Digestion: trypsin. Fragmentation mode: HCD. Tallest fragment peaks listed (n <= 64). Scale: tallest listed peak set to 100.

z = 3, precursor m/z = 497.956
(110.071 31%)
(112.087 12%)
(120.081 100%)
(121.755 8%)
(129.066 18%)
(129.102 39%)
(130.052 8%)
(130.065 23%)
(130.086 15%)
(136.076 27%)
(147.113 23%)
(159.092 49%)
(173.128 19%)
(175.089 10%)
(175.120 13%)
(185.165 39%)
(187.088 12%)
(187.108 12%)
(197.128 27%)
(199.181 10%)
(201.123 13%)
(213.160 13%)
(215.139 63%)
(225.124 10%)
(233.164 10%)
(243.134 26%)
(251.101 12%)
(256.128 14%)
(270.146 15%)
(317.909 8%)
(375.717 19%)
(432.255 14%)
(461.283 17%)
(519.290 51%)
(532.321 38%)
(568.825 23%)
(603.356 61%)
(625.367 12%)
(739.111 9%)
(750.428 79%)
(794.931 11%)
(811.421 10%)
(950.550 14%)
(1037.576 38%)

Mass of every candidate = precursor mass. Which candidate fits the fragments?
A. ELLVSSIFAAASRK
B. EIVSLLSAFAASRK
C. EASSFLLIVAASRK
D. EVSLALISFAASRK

A, namely ELLVSSIFAAASRK.

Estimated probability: 0.99
Interpreted peaks: {"112.087": "immonium R-NH3", "120.081": "immonium F", "129.102": "y1-H2O+", "130.086": "y1-NH3+", "147.113": "y1+", "173.128": "internal SI-CO", "185.165": "internal LV-CO", "187.108": "internal VS", "201.123": "internal SI", "213.160": "internal LV", "215.139": "a2+", "225.124": "b2-H2O+", "243.134": "b2+", "375.717": "y7++", "432.255": "y8++", "461.283": "y4+", "519.290": "y10++", "532.321": "y5+", "568.825": "y11++", "603.356": "y6+", "625.367": "y12++", "750.428": "y7+", "950.550": "y9+", "1037.576": "y10+"}